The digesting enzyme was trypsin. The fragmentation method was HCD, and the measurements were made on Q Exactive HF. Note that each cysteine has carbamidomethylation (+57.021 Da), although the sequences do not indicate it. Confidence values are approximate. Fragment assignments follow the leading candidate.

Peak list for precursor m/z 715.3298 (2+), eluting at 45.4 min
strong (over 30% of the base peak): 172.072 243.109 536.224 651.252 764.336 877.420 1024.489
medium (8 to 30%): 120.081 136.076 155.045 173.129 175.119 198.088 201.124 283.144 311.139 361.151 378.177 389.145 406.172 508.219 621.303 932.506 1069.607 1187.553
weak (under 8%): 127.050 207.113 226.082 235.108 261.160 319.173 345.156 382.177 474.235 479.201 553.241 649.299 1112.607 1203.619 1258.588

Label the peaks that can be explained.
175.119 -> y1; 319.173 -> y3; 479.201 -> y4; 536.224 -> y5; 651.252 -> y6; 764.336 -> y7; 877.420 -> y8; 1024.489 -> y9; 1187.553 -> y10; 1258.588 -> y11; 172.072 -> b2; 243.109 -> b3; 406.172 -> b4; 553.241 -> b5; 155.045 -> b2-NH3; 226.082 -> b3-NH3; 389.145 -> b4-NH3; 649.299 -> b6-NH3; 378.177 -> a4; 207.113 -> internal AY-CO; 235.108 -> internal AY; 261.160 -> internal FL; 283.144 -> internal YF-CO; 311.139 -> internal YF; 382.177 -> internal AYF; 120.081 -> imm(F); 136.076 -> imm(Y)

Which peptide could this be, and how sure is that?
  GNAYFLLDGCGSR: near certain